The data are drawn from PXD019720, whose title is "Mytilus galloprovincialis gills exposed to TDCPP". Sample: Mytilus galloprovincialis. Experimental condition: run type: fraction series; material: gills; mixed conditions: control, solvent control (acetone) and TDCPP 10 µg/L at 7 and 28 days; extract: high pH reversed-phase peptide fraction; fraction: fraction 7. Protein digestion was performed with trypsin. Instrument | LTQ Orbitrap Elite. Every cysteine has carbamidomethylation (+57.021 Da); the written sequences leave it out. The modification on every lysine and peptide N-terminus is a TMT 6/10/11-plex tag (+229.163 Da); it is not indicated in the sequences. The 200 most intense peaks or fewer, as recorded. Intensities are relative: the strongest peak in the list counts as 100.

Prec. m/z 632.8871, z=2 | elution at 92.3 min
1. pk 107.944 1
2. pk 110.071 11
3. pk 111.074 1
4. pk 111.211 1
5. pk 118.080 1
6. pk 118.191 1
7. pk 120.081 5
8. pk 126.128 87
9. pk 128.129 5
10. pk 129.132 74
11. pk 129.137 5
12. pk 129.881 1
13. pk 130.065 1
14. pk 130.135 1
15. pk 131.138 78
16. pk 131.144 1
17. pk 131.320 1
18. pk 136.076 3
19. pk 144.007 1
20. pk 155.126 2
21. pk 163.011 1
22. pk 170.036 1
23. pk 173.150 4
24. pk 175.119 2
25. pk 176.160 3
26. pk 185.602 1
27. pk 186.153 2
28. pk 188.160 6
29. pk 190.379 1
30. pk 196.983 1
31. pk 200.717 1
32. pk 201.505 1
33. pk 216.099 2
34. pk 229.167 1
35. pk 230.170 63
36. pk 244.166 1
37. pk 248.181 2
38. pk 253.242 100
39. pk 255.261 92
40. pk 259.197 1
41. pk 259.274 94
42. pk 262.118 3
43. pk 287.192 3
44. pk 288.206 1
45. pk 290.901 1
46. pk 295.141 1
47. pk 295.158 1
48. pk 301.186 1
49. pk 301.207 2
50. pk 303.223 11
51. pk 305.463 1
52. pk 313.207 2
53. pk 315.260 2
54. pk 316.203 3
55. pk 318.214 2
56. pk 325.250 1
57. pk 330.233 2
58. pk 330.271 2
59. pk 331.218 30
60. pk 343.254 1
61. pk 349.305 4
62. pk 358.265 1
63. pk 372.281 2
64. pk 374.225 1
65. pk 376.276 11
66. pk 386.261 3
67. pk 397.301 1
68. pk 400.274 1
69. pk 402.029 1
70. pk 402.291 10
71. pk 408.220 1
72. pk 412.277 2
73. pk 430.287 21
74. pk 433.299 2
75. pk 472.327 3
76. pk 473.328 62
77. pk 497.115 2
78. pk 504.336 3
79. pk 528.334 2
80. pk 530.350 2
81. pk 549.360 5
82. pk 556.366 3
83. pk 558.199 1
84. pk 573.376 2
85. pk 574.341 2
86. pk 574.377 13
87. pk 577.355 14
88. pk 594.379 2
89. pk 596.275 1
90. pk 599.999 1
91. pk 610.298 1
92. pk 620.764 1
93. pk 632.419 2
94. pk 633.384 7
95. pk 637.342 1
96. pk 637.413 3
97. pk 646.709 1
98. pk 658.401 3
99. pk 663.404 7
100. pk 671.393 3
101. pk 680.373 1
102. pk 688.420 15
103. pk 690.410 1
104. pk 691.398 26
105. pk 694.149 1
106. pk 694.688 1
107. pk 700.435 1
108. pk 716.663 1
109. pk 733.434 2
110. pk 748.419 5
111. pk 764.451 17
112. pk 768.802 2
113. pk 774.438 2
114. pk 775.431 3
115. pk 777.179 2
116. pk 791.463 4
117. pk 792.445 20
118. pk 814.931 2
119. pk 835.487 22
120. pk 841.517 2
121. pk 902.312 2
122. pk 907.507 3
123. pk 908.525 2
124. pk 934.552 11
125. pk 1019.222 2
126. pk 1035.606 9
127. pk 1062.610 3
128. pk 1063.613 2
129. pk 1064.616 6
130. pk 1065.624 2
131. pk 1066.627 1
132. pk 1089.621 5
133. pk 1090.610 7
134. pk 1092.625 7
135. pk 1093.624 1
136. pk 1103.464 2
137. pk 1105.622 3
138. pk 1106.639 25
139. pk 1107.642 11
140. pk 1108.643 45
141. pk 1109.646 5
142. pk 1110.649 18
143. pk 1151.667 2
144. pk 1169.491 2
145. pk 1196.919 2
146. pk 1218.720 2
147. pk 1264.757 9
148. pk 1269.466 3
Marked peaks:
tag reporter	126.128
tag reporter	131.138
tag reporter	129.132
intact tag	230.170
y2	473.328
b1	331.218
b4	691.398
y5	835.487
b2	430.287
b5	792.445
a5	764.451
y4	688.420
b3	577.355
y3	574.377
y6	934.552
y1	376.276
a1	303.223
a2	402.291
a4	663.404
tag reporter	129.137
a3	549.360
tag reporter	128.129
imm F	120.081
y4-NH3	671.393
y3-H2O	556.366
b5-H2O	774.438
b2-H2O	412.277
y1-H2O	358.265
tag reporter	131.144
tag reporter	130.135
Possible identities:
- TVFNTPK (confidence 99%)
Molecular formula: C53[13C]8H99N11[15N]2O15; Calculated monoisotopic mass: 1263.7593 Da; Precursor mass error: +0.3 ppm; Matched intensity: 50%; Backbone bonds with an ion: 6 of 6; Source protein: Uncharacterized protein (MGAL_10B022556, A0A8B6GDC8); Residues: 40-46; Taxon: Mytilus galloprovincialis; Neutral mass: 1263.760 Da; Residues whose order the peaks leave open: none